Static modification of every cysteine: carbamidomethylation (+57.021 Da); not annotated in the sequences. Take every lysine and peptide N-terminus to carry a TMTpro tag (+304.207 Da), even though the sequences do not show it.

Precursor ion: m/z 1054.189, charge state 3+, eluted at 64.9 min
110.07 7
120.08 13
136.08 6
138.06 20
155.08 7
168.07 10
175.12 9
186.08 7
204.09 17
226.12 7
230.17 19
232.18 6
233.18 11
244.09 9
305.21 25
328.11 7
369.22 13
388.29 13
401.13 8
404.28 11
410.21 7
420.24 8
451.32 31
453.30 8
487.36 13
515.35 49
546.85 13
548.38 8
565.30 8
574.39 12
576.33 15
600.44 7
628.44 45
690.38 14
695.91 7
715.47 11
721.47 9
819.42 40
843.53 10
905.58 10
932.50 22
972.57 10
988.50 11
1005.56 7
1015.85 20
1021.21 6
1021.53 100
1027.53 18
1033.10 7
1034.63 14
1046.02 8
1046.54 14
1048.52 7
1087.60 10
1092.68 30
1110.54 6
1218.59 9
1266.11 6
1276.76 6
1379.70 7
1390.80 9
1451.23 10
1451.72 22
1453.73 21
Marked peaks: 451.32 -> y1, 721.47 -> y3, 905.58 -> y5, 453.30 -> y5++, 1034.63 -> y6, 1276.76 -> y8, 1390.80 -> y9, 695.91 -> y9++, 515.35 -> b2, 628.44 -> b3, 715.47 -> b4, 843.53 -> b5, 972.57 -> b6, 1087.60 -> b7, 988.50 -> y14-H3PO4++, 1046.02 -> y15-H3PO4++, 1110.54 -> y16-H3PO4++, 487.36 -> a2, 600.44 -> a3, 1021.53 -> precursor-H3PO4+++, 1048.52 -> precursor-NH3+++, 244.09 -> internal EN, 305.21 -> intact tag
Possible identities:
1. PLLSQEDS[+79.9663]EEEENELEAINRK, probability 99%
PTMs: phosphorylation on S8
Chemical formula: C118[13C]14H217N30[15N]4O52P
Observed mass: 3159.545 Da
Residues whose order the peaks leave open: P1-L2, S8-E12, E14-L15, A17-I18, N19-R20

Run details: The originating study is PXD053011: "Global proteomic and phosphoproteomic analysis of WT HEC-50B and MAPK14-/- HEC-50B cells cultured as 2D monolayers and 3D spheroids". Biological source: Homo sapiens. Sample conditions: strain: HEC-50B; material: cells; time: 12 days culture; extract: phosphopeptides (Fe-NTA enrichment); mixed conditions: wild type and MAPK14 knockout, 2D monolayer and 3D spheroid; fraction: 1. Peptides were generated by digestion with trypsin. These are HCD spectra acquired on Orbitrap Exploris 480.